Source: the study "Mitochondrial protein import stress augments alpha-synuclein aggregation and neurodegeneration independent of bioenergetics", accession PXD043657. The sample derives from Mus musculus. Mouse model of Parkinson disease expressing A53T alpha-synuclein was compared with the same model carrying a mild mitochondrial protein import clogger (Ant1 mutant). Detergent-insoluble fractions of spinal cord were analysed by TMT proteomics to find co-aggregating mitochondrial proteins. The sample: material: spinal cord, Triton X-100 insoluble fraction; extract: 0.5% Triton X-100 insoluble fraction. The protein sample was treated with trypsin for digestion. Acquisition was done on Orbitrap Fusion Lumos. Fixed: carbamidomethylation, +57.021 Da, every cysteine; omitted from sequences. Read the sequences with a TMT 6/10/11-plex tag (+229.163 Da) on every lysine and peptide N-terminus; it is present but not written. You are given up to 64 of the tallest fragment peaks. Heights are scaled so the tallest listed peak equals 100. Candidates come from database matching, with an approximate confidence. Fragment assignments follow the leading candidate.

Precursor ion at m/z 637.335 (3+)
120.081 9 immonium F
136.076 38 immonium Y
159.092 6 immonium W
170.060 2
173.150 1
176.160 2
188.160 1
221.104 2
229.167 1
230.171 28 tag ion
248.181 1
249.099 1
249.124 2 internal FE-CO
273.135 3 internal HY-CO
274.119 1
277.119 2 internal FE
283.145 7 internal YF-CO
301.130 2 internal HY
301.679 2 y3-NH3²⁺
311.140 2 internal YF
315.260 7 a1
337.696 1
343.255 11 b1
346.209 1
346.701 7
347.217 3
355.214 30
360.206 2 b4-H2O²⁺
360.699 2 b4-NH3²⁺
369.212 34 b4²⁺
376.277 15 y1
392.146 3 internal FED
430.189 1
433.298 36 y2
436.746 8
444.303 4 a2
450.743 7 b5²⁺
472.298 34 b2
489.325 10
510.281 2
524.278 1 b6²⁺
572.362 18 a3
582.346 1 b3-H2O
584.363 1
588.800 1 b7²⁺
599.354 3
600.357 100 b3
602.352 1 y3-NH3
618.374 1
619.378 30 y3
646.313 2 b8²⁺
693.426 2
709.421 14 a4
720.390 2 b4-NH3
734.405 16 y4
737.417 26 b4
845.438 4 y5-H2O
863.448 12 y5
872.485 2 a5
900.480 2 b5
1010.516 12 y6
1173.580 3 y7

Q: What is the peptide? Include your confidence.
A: IEQHYFEDWGK (prob. 0.99)

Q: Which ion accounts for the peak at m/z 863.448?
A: That's y5 at m/z 863.448, in other words the last 5 residues (EDWGK), charge 1+.

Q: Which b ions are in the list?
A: b1, b2, b3, b4, b5, b6, b7 and b8.

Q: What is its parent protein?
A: Metaxin-2 (Mtx2, O88441), residues 249 to 259.

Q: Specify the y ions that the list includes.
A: y1, y2, y3, y4, y5, y6 and y7.